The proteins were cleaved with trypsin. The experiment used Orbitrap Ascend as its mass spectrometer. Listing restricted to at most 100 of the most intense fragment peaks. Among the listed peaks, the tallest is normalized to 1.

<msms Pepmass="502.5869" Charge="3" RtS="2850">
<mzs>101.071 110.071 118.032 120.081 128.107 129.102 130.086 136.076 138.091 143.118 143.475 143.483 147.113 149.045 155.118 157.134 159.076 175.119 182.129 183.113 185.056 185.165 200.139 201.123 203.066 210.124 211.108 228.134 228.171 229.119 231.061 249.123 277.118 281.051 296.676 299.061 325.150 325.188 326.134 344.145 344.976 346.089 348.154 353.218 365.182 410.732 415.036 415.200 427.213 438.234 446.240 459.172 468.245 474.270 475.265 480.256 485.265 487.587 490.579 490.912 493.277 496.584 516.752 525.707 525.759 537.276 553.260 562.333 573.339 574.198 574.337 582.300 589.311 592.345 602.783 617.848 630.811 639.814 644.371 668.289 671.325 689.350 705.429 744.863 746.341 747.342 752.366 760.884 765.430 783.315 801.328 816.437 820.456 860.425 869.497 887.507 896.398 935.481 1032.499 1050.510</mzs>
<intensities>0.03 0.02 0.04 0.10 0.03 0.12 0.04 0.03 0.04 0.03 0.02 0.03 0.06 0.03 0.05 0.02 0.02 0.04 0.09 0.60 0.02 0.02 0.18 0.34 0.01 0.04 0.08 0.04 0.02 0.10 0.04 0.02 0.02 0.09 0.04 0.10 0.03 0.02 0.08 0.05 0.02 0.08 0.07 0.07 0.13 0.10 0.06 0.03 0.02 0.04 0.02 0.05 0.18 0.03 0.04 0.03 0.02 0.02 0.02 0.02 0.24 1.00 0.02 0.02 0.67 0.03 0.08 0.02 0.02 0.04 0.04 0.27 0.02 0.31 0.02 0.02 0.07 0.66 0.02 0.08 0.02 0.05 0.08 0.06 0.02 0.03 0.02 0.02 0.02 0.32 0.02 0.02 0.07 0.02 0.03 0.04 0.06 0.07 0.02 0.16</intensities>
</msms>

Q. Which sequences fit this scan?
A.
* QVDLDDDIVKW(+31.99)K 0.90

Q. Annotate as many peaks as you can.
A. 101.071 a1, 129.102 y1-H2O, 130.086 y1-NH3, 147.113 y1, 200.139 a2, 201.123 DL-CO internal, 203.066 DD-CO internal, 210.124 b2-H2O, 211.108 b2-NH3, 228.134 b2, 228.171 VK internal, 229.119 DL internal, 231.061 DD internal, 296.676 y4++, 325.150 b3-H2O, 326.134 b3-NH3, 344.145 DLD internal, 346.089 DDD internal, 348.154 y2-NH3, 353.218 y5++, 365.182 y2, 410.732 y6++, 438.234 b4-H2O, 446.240 VKW(+31.99) internal, 459.172 DLDD internal, 468.245 y7++, 475.265 y3-H2O, 493.277 y3, 496.584 precursor-H2O+++, 516.752 y8-H2O++, 525.759 y8++, 553.260 b5-H2O, 574.337 y4-H2O, 582.300 y9++, 592.345 y4, 630.811 y10-H2O++, 639.814 y10++, 668.289 b6-H2O, 671.325 b11-H2O++, 689.350 y11++, 705.429 y5, 783.315 b7-H2O, 801.328 b7, 820.456 y6, 896.398 b8-H2O, 935.481 y7, 1032.499 y8-H2O, 1050.510 y8